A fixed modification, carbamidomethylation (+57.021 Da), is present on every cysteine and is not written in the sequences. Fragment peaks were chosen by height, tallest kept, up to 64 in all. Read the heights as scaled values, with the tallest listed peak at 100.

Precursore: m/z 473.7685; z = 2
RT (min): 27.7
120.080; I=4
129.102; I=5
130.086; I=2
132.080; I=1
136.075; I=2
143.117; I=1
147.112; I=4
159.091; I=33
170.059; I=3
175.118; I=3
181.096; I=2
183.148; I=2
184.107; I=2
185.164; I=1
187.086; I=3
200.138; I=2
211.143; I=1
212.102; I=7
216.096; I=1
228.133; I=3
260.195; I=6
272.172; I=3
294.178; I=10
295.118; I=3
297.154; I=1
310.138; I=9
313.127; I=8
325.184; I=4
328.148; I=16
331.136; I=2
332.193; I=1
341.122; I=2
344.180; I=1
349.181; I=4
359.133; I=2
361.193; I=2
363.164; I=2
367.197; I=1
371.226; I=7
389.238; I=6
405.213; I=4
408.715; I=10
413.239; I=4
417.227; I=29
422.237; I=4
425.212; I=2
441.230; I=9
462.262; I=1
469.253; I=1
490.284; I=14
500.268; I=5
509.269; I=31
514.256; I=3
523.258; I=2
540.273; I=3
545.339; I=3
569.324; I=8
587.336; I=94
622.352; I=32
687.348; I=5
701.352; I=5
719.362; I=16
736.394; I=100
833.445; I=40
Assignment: LPNLSQFK
Match probability: 99%
Elemental formula: C44H71N11O12 | Error: -6.2 ppm | Explained intensity: 53% | Backbone bonds with an ion: 7 of 7 | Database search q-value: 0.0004 | From protein: m7GpppX diphosphatase (PPAR00522_LOCUS9338, A0A7S0YF63) | Residues the ladder does not order: none
Fragment assignments: 736.394 y(6); 833.445 y(7); 622.352 y(5); 509.269 y(4); 417.227 y(7) 2+; 719.362 y(6)-NH3; 408.715 y(7)-NH3 2+; 294.178 y(2); 212.102 int PN; 129.102 y(1)-H2O; 147.112 y(1); 422.237 y(3); 405.213 y(3)-NH3; 325.184 b(3); 120.080 immonium F; 228.133 int NL; 540.273 int PNLSQ; 183.148 a(2); 200.138 int NL-CO; 130.086 y(1)-NH3; 363.164 int SQF; 184.107 int PN-CO; 216.096 int SQ; 211.143 b(2)

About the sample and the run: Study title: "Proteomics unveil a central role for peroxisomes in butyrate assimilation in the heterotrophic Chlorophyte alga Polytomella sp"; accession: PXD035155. Sample from Polytomella sp. SAG 198.80. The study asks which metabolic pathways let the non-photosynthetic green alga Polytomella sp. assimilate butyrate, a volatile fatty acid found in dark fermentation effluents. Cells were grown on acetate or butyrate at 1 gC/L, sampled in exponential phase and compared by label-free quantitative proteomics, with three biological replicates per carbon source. Sample conditions: strain: SAG 198.80; material: cells; medium: HAP medium with acetate (1 gC/L); time: exponential growth phase. The sample was digested using trypsin. Which instrument? Q Exactive HF.